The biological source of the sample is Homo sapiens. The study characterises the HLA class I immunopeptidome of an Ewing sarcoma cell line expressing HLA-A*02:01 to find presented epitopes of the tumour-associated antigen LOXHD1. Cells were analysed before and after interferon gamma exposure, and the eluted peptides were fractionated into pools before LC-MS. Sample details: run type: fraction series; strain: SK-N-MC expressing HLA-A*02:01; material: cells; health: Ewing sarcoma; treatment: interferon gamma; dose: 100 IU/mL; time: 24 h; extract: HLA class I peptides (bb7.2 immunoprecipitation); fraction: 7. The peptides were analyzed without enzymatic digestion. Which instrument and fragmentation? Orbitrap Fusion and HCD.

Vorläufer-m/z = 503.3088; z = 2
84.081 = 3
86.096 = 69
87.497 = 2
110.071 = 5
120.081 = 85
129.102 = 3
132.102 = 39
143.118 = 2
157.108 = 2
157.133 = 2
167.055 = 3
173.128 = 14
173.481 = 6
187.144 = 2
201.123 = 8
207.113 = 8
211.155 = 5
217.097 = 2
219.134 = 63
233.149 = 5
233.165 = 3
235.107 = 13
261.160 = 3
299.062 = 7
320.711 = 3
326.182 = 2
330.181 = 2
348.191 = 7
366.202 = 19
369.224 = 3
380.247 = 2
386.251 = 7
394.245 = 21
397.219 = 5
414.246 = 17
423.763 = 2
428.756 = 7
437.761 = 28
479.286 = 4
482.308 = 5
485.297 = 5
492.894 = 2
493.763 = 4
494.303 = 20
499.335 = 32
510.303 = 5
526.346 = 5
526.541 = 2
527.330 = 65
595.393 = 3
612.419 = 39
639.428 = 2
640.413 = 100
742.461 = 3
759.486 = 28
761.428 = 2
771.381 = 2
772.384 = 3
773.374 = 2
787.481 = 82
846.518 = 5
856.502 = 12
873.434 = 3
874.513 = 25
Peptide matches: {"RVSAIIFSL": "99%"}
Modified residues: none
Formula: C47H80N12O12
Precursor error: +1.2 ppm
Bond coverage: 5 of 8
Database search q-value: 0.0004
Organism: Homo sapiens
Order not fixed by the main ion series: R1-A4
Peaks accounted for: 640.413 [b6] | 120.081 [imm F] | 787.481 [b7] | 86.096 [imm L/I] | 527.330 [b5] | 219.134 [y2] | 612.419 [a6] | 132.102 [y1] | 499.335 [a5] | 759.486 [a7] | 437.761 [b8 2+] | 874.513 [b8] | 394.245 [b7 2+] | 494.303 [precursor-H2O 2+] | 366.202 [y3] | 414.246 [b4] | 235.107 [int(FS)] | 856.502 [b8-H2O] | 207.113 [int(FS-CO)] | 201.123 [y2-H2O] | 428.756 [b8-H2O 2+] | 348.191 [y3-H2O] | 386.251 [a4] | 397.219 [b4-NH3] | 510.303 [b5-NH3] | 846.518 [a8] | 479.286 [y4] | 320.711 [b6 2+] | 233.165 [int(IF-CO)] | 261.160 [int(IF)] | 217.097 [int(FS-H2O)] | 326.182 [b3-NH3]